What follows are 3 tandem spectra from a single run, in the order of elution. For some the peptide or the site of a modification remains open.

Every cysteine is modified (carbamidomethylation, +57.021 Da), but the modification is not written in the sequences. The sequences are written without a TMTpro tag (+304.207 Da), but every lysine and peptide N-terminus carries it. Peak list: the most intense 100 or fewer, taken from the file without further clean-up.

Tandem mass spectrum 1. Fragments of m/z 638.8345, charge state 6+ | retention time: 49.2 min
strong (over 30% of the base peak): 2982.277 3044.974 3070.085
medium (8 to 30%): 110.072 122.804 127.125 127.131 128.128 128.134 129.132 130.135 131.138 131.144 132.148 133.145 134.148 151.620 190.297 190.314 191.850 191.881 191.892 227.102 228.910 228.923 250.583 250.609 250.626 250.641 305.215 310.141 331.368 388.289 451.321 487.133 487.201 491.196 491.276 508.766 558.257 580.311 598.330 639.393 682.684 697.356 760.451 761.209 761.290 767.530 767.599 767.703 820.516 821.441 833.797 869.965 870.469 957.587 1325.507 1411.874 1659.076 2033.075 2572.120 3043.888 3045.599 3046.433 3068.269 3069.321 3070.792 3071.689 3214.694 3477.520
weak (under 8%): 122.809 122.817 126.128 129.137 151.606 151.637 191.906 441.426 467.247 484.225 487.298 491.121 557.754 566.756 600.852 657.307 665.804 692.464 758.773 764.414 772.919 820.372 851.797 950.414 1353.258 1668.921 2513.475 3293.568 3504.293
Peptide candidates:
1. SHS[+79.9663]PTHTPTPETKPPTEDELHQQIK, probability 0.70
2. S[+79.9663]HSPTHTPTPETKPPTEDELHQQIK, probability 0.10
The peaks do not settle the modification site.
Protein: Regulator of G-protein signaling 7 (Rgs7, O54829)
Taxon: Mus musculus
Annotation for the first candidate:
110.07: immonium H
126.13: reporter
127.13: reporter
127.13: reporter
128.13: reporter
128.13: reporter
129.13: reporter
129.14: reporter
130.14: reporter
131.14: reporter
131.14: reporter
132.15: reporter
133.15: reporter
134.15: reporter
305.22: intact tag
451.32: y1
467.25: b6-H3PO4 2+
557.75: b7-H2O 2+
558.26: b7-H2O 2+ iso1
566.76: b7 2+
580.31: y12 3+
598.33: b3-H3PO4
665.80: b9 2+
692.46: y3
697.36: b13 3+
764.41: y10-NH3 2+
772.92: y10 2+
820.37: b12-H2O 2+
820.52: y4
821.44: y11 2+
869.97: y12 2+
870.47: y12 2+ iso1
957.59: y5

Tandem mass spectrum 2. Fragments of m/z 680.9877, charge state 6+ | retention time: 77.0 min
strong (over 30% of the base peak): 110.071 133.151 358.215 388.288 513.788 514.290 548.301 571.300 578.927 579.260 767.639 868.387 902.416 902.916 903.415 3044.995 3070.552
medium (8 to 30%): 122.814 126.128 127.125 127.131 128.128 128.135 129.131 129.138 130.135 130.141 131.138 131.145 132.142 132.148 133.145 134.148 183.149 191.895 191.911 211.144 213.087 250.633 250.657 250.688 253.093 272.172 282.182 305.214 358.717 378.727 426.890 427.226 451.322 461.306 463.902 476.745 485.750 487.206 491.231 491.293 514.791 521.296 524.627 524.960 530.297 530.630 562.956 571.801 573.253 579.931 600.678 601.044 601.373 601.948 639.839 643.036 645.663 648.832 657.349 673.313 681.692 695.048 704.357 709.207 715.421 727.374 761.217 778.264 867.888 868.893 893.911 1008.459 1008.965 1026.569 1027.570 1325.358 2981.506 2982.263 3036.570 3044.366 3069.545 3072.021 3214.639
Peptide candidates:
1. SSS[+79.9663]PTSHWKPLAPDPS[+79.9663]DDEHDPVDSISRPR, probability 0.55
2. SS[+79.9663]SPTSHWKPLAPDPS[+79.9663]DDEHDPVDSISRPR, probability 0.15
3. S[+79.9663]SSPTSHWKPLAPDPS[+79.9663]DDEHDPVDSISRPR, probability 0.10
The peaks do not settle the modification site.
Protein: Unconventional myosin-XVIIIa (Myo18a, Q9JMH9)
Taxon: Mus musculus
Annotation for the first candidate:
110.07: immonium H
126.13: reporter
127.13: reporter
127.13: reporter
128.13: reporter
128.14: reporter
129.13: reporter
129.14: reporter
130.14: reporter
130.14: reporter
131.14: reporter
131.15: reporter
132.14: reporter
132.15: reporter
133.15: reporter
133.15: reporter
134.15: reporter
272.17: y2
282.18: internal-PLA
305.21: intact tag
358.22: y6 2+
358.72: y6 2+ iso1
426.89: y11 3+
427.23: y11 3+ iso1
485.75: b7-H3PO4 2+
513.79: y9 2+
514.29: y9 2+ iso1
514.79: y9 2+ iso2
548.30: b3-H3PO4
562.96: b9 3+
571.30: y10 2+
571.80: y10 2+ iso1
639.84: y11 2+
704.36: y12 2+
715.42: y6
727.37: b14 3+
761.22: internal-PS[+79.9663]DDEH
902.42: y16-H3PO4 2+
902.92: y16-H3PO4 2+ iso1
903.42: y16-H3PO4 2+ iso2
1008.46: y18-H3PO4 2+
1008.97: y18-H3PO4 2+ iso1
1026.57: y9
1027.57: y9 iso1

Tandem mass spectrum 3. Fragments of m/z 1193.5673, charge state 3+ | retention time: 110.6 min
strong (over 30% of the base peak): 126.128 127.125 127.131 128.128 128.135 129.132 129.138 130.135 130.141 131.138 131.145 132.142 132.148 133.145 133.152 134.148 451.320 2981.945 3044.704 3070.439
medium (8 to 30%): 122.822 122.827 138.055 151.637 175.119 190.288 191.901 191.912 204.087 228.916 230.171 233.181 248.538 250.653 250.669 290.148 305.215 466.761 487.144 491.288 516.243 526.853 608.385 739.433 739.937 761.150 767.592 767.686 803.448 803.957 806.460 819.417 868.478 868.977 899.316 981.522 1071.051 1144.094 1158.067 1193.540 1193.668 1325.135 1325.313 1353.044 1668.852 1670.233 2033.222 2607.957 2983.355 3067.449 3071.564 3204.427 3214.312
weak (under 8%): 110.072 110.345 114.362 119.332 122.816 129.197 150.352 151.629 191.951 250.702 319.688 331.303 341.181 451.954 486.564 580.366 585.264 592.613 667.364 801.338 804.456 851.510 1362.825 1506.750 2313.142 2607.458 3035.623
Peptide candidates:
1. KTTLYFDEEPELEM[+15.9949]ESLTDS[+79.9663]PEDR, probability 0.98
Matched intensity: 50%
Backbone bonds with an ion: 11 of 23
Protein: Protein piccolo (Pclo, Q9QYX7)
Taxon: Mus musculus
Annotation:
126.13: reporter
127.13: reporter
127.13: reporter
128.13: reporter
128.14: reporter
129.13: reporter
129.14: reporter
130.14: reporter
130.14: reporter
131.14: reporter
131.15: reporter
132.14: reporter
132.15: reporter
133.15: reporter
133.15: reporter
134.15: reporter
175.12: y1
290.15: y2
305.22: intact tag
516.24: y4
526.85: b4 2+
585.26: y5-H3PO4
608.39: b5 2+
739.43: b7 2+
739.94: b7 2+ iso1
801.34: y7-H3PO4
803.96: b8 2+
804.46: b8 2+ iso1
868.48: b9 2+
868.98: b9 2+ iso1
899.32: y7
981.52: b11 2+
1362.83: b6

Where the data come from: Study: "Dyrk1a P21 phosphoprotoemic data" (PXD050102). The sample derives from Mus musculus. The study characterises knock-in mice carrying a human autism-linked Dyrk1a frameshift mutation (I48K) and tests whether early chronic lithium treatment rescues their phenotypes. Whole-brain phospho-proteomes were compared between wild-type and mutant mice, vehicle- or lithium-treated, at postnatal day 21. Only two fraction runs are deposited, so each run likely holds several conditions. Protease for the digest: trypsin. The instrument was Orbitrap Fusion, and the fragmentation method was HCD.